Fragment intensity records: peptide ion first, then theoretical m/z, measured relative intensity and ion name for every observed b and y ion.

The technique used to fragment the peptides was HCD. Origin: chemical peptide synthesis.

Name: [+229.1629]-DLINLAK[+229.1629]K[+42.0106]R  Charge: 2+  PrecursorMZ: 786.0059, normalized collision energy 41
175.1190 : 27 y1
345.1971 : 100 b1
458.2812 : 48 b2
557.3689 : 2 y7++
571.3653 : 19 b3
613.8973 : 9 b7++
685.4082 : 31 b4
702.4824 : 6 y3
773.5195 : 7 y4
798.4922 : 14 b5
869.5294 : 11 b6
886.6036 : 8 y5
1000.6465 : 11 y6
1113.7306 : 5 y7
1226.7872 : 17 b7

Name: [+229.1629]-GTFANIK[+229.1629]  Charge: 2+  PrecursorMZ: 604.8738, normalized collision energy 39
287.1917 : 33 b1
376.2757 : 100 y1
388.2393 : 40 b2
489.3598 : 29 y2
535.3077 : 33 b3
603.4027 : 30 y3
606.3448 : 33 b4
674.4398 : 22 y4
720.3878 : 51 b5
821.5082 : 14 y5
833.4719 : 20 b6
922.5559 : 8 y6

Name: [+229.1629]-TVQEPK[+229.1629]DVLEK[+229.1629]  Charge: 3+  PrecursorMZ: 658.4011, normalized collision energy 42
331.2179 : 91 b1
376.2757 : 85 y1
430.2863 : 60 b2
505.3183 : 45 y2
558.3448 : 73 b3
571.3527 : 18 b6++
618.4024 : 46 y3
628.8661 : 100 b7++
643.9078 : 94 y7++
678.4004 : 20 b8++
687.3875 : 84 b4
708.4291 : 9 y8++
717.4708 : 56 y4
734.9424 : 14 b9++
772.4584 : 14 y9++
784.4402 : 6 b5
799.4637 : 9 b10++
821.9926 : 14 y10++
832.4977 : 26 y5
1256.7251 : 6 b7
1286.8083 : 10 y7

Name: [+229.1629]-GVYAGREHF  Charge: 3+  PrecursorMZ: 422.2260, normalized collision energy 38
166.0863 : 29 y1
287.1917 : 48 b1
303.1452 : 12 y2
358.6774 : 2 y6++
386.2601 : 100 b2
417.2452 : 53 b6++
432.1878 : 1 y3
440.2090 : 2 y7++
481.7665 : 25 b7++
549.3234 : 36 b3
550.2960 : 14 b8++
588.2889 : 2 y4
620.3605 : 9 b4
645.3104 : 19 y5
677.3820 : 8 b5
716.3475 : 22 y6
879.4108 : 8 y7
962.5257 : 3 b7

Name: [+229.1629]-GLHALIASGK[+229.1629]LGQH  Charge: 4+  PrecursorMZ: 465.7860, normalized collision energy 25
156.0768 : 42 y1
269.1710 : 82 b3++
284.1353 : 1 y2
304.6895 : 100 b4++
341.1568 : 5 y3
361.2315 : 74 b5++
380.5627 : 1 y9+++
400.2757 : 18 b2
417.7736 : 29 b6++
434.7637 : 8 y6++
441.9364 : 1 y11+++
453.2921 : 18 b7++
454.2408 : 2 y4
469.6343 : 13 b10+++
478.2798 : 34 y7++
487.6227 : 2 y12+++
496.8082 : 4 b8++
507.3290 : 5 b11+++
513.7983 : 78 y8++
526.3362 : 6 b12+++
537.3347 : 19 b3
569.0223 : 10 b13+++
570.3403 : 78 y9++
608.3718 : 12 b4
626.8824 : 38 y10++
662.4009 : 17 y11++
721.4558 : 5 b5
760.4899 : 1 b11++
834.5399 : 1 b6
1026.5894 : 2 y8

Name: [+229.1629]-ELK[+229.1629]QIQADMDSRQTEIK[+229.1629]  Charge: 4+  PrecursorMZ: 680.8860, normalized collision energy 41
359.2128 : 31 b1
376.2757 : 74 y1
415.2810 : 19 b3++
446.2412 : 2 y9+++
472.2969 : 26 b2
479.3103 : 40 b4++
489.3598 : 26 y2
502.3085 : 2 y6++
535.8524 : 23 b5++
545.8245 : 100 y7++
599.8817 : 25 b6++
603.3380 : 18 y8++
618.4024 : 13 y3
635.4002 : 5 b7++
668.8583 : 18 y9++
692.9136 : 39 b8++
719.4501 : 23 y4
750.4156 : 3 y15+++
761.8903 : 4 y11++
788.1104 : 3 y16+++
815.9474 : 26 b10++
825.9196 : 7 y12++
847.5087 : 7 y5
882.4616 : 4 y13++
937.5139 : 6 b12++
1205.6687 : 18 y8

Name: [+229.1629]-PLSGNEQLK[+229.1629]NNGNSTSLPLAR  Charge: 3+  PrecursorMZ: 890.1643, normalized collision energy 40
175.1190 : 100 y1
246.1561 : 13 y2
327.2230 : 4 b1
359.2401 : 3 y3
440.3070 : 50 b2
456.2929 : 83 y4
527.3391 : 30 b3
569.3770 : 20 y5
584.3605 : 16 b4
656.4090 : 22 y6
698.4034 : 30 b5
713.4269 : 34 b9++
757.4567 : 21 y7
770.4484 : 19 b10++
800.9520 : 19 y13++
827.4460 : 63 b6
844.4887 : 34 y8
855.9806 : 7 b12++
857.4941 : 12 y14++
913.0021 : 19 b13++
921.5234 : 12 y15++
955.5046 : 53 b7
956.5181 : 28 b14++
958.5316 : 14 y9
986.0447 : 6 y16++
1007.0419 : 13 b15++
1015.5531 : 40 y10
1043.0662 : 5 y17++
1050.5579 : 20 b16++
1068.5887 : 27 b8
1071.5769 : 11 y18++
1107.1000 : 11 b17++
1115.0929 : 16 y19++
1129.5961 : 31 y11
1171.6349 : 5 y20++
1212.1683 : 5 b19++
1243.6389 : 52 y12
1247.6869 : 30 b20++
1600.8969 : 10 y13
1713.9810 : 5 y14